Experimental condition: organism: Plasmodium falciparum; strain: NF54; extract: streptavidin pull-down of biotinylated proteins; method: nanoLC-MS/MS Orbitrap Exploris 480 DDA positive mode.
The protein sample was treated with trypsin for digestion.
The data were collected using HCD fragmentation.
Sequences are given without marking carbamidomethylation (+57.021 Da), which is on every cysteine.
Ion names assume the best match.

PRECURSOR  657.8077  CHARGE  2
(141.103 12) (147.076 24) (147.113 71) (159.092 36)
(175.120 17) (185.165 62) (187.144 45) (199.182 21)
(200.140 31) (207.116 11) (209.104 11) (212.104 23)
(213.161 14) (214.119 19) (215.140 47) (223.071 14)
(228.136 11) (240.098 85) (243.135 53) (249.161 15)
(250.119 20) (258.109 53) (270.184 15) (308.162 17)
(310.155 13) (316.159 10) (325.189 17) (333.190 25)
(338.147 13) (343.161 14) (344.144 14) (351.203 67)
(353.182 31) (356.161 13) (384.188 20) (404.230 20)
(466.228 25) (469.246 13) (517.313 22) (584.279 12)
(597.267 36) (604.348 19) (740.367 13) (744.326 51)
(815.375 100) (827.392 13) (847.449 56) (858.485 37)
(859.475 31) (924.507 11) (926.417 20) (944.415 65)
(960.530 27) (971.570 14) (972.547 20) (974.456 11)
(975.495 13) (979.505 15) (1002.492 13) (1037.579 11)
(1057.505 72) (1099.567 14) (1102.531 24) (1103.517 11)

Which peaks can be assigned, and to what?
y1 (147.113), y3 (351.203), y4 (466.228), y5 (597.267), y6 (744.326), y7 (815.375), y8 (944.415), y9 (1057.505), b2 (258.109), y3-H2O (333.190), y8-H2O (926.417), y10-H2O 2+ (584.279), b2-H2O (240.098), b3-H2O (353.182)

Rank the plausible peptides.
1) EQLEAFMDGFK | almost certain

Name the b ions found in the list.
b2.

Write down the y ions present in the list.
y1, y3, y4, y5, y6, y7, y8 and y9.